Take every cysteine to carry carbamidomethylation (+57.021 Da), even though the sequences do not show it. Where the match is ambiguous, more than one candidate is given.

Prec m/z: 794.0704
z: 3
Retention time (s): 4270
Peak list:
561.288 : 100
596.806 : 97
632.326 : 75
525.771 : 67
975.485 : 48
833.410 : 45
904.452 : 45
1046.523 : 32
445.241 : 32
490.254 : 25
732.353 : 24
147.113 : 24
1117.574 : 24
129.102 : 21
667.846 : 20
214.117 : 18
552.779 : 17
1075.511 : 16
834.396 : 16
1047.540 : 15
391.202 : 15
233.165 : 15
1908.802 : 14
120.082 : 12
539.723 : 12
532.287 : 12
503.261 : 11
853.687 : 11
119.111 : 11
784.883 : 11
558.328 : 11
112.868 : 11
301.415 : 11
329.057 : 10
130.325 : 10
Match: DKLAQQH[Oxidation]AAAAAAAAAATNQQGSAK 35%
Neutral mass: 2379.189 Da
Annotation: y1+ = 147.113; y7+ = 732.353; y8+ = 833.410; y9+ = 904.452; y10+ = 975.485; y11+ = 1046.523; y12+ = 1117.574; b10++ = 525.771; b11++ = 561.288; b12++ = 596.806; b13++ = 632.326; b14++ = 667.846; y1-H2O+ = 129.102; b11-NH3++ = 552.779; internal-AAA = 214.117

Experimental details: Taxonomy: Mus musculus. Experimental condition: strain: Flp-In T-REx 293; material: cells; genotype: TBLR1 knockout; treatment: bait: wild-type TBLR1-mCherry. Peptides were produced with trypsin as the protease. Method used for fragmentation: HCD.